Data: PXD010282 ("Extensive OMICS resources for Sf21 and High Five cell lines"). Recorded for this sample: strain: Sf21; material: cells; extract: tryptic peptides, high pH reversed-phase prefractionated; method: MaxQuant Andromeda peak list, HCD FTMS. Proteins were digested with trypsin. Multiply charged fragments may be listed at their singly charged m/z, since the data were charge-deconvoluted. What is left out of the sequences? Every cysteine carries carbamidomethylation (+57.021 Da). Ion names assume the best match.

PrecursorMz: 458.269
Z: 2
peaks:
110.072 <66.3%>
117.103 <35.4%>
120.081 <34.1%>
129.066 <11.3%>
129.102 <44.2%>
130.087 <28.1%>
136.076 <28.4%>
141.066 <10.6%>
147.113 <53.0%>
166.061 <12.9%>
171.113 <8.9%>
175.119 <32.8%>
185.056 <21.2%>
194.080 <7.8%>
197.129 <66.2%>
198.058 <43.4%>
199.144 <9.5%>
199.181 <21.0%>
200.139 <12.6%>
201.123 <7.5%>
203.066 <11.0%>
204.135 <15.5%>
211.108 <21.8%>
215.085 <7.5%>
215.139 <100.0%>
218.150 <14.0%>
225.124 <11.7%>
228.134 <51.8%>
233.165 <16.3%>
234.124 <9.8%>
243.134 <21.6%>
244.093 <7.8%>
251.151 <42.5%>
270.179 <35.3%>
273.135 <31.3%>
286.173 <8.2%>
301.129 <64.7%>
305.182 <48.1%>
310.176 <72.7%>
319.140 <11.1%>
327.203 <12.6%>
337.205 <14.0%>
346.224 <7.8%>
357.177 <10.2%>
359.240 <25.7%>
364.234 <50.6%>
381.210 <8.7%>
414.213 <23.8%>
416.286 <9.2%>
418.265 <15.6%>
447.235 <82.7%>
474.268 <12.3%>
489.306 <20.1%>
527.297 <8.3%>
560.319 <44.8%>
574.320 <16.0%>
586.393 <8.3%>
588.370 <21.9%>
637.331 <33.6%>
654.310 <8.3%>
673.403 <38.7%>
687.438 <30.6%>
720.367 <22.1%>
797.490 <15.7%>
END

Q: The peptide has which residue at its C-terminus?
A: Lysine, symbol K.

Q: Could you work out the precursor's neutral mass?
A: The calculation (m/z − 1.00728) × 2 returns 914.523 Da.

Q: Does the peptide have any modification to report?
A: No.

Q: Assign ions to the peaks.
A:
y1 147.113
y2 310.176
y3 447.235
y4 560.319
y5 673.403
y5²⁺ 337.205
b2 243.134
y1-H2O 129.102
y1-NH3 130.087
b2-H2O 225.124
a2 215.139
internal-LIH 364.234
internal-IHY 414.213
internal-LIHY 527.297
immonium H 110.072
immonium Y 136.076

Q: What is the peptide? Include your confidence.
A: ELLIHYK, very high

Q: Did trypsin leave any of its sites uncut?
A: Zero missed sites.

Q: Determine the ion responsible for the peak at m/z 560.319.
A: m/z 560.319 represents y4, namely the last 4 residues (IHYK), charge 1+.

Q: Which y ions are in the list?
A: y1, y2, y3, y4 and y5.